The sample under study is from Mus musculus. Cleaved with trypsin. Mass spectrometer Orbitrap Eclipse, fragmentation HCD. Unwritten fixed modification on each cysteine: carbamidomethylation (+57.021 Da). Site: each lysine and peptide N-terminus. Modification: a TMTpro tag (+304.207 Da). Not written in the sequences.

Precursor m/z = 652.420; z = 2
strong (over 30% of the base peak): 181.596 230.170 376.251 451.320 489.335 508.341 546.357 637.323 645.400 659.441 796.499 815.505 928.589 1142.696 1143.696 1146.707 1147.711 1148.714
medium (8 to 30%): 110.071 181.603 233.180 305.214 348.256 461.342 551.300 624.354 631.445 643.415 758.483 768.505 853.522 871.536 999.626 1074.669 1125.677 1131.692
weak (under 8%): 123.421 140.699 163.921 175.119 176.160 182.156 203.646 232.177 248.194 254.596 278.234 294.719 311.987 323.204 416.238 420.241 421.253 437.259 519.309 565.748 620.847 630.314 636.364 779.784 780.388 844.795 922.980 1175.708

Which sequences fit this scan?
ALGLHGK, probability 99%

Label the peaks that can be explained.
[(508.34, "y2"), (645.40, "y3"), (376.25, "b1"), (659.44, "b4"), (796.50, "b5"), (546.36, "b3"), (928.59, "y6"), (489.34, "b2"), (815.51, "y5"), (451.32, "y1"), (631.45, "a4"), (305.21, "cleaved tag"), (768.51, "a5"), (348.26, "a1"), (758.48, "y4"), (643.42, "precursor-H2O²⁺"), (853.52, "b6"), (110.07, "imm. H"), (461.34, "a2"), (421.25, "int LGLH")]

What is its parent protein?
ATP-binding cassette sub-family D member 3 (Abcd3, P55096), residues 32 to 38.

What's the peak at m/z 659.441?
For m/z 659.441, the assignment is b4: the first 4 residues (ALGL), charge 1+.

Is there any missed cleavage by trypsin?
No.